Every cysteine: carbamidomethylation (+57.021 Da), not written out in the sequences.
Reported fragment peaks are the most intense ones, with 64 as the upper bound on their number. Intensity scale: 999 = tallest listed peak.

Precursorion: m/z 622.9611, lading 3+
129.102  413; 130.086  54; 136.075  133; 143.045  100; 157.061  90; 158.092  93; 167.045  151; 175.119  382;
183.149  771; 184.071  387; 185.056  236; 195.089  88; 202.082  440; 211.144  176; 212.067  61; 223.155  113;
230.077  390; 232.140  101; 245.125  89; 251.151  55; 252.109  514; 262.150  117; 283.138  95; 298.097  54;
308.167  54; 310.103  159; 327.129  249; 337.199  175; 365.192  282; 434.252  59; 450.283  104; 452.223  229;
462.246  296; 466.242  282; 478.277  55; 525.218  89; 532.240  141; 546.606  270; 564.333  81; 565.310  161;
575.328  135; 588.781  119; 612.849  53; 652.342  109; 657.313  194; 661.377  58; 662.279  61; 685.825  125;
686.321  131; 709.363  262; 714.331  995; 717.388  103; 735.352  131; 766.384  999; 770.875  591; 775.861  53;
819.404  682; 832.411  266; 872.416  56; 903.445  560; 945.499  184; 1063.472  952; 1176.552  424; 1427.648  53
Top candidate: NDPLGGHICHGGSVGFSR
Reliability: near certain
Not ruled out: n/a
Molecular formula: C78H119N27O25S | Precursor error: +1.3 ppm | Cleavages seen: 15 of 17 | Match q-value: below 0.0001 | Protein match: Aldose 1-epimerase (DPMN_086920, A0A9D4KT75) | Organism: Dreissena polymorpha | Order not fixed by the main ion series: N1-D2, G15-F16
Assignments: 175.119 (y1 +R), 262.150 (y2 +S), 466.242 (y4 +GF), 565.310 (y5 +V), 652.342 (y6 +S), 709.363 (y7 +G), 766.384 (y8 +G), 903.445 (y9 +H), 452.223 (y9^2+), 1063.472 (y10 +C), 532.240 (y10^2+), 1176.552 (y11 +I), 588.781 (y11^2+), 657.313 (y12^2+ +H), 685.825 (y13^2+ +G), 1427.648 (y14 +G), 714.331 (y14^2+), 770.875 (y15^2+ +L), 819.404 (y16^2+ +P), 546.606 (y16^3+), 230.077 (b2 +ND), 327.129 (b3 +P), 158.092 (y1-17), 245.125 (y2-17), 212.067 (b2-18), 310.103 (b3-17), 202.082 (a2), 183.149 (internal PL-28), 195.089 (internal GH), 211.144 (internal PL), 223.155 (internal HI-28), 251.151 (internal HI), 252.109 (internal GGH), 298.097 (internal CH), 365.192 (internal LGGH), 462.246 (internal PLGGH), 575.328 (internal PLGGHI), 686.321 (y13^2+ M+1)

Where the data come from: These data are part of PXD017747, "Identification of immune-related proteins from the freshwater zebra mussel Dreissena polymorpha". Biological source: Dreissena polymorpha. Digestion of the proteins employed trypsin. Source instrument: Q Exactive HF.